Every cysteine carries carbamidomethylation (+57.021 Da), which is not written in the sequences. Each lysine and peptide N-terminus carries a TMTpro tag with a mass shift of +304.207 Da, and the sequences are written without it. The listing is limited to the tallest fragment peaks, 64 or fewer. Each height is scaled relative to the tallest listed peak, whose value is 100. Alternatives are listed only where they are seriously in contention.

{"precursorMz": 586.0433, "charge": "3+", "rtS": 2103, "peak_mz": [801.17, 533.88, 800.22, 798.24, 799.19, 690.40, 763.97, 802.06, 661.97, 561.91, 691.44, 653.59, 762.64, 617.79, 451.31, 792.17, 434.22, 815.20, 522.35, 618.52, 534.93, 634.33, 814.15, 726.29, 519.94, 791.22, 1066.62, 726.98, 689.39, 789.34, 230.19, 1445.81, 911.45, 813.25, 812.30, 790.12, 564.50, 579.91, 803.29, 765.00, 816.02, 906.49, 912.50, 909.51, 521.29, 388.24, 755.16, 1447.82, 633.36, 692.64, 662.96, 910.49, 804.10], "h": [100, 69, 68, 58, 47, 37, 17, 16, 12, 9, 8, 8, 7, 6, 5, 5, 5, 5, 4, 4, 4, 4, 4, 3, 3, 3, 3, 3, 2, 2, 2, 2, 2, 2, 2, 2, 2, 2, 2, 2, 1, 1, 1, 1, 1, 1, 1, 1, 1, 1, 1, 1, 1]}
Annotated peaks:
* 451.31 = y1
* 522.35 = y2
* 690.40 = y4
* 561.91 = y5++
* 618.52 = y6++
* 661.97 = y7++
* 521.29 = b2
* 634.33 = b3
* 1066.62 = b4
* 533.88 = b4++
* 617.79 = b6++
* 653.59 = b7++
* 691.44 = y4 M+1
Top hit: ESLKPAAK 0.99
Theoretical neutral mass: 1755.1076 Da | Backbone bonds with an ion: 6 of 7 | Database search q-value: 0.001 | Organism: Homo sapiens | Observed mass: 1755.108 Da | Order taken from the database: P5-A6

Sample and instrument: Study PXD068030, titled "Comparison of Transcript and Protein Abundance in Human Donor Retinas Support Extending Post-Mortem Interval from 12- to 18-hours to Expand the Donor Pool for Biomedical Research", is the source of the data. organism=Homo sapiens. Conditions of this sample: material: retina (macular punch inferior to fovea); mixed in multiplex: post-mortem interval 12 h and 18 h, 7 donors; fraction: high pH fraction 24% acetonitrile. Digestion: trypsin. Recorded with CID fragmentation (instrument: Orbitrap Eclipse). Fragment masses are of low resolution, good to about 0.5 m/z.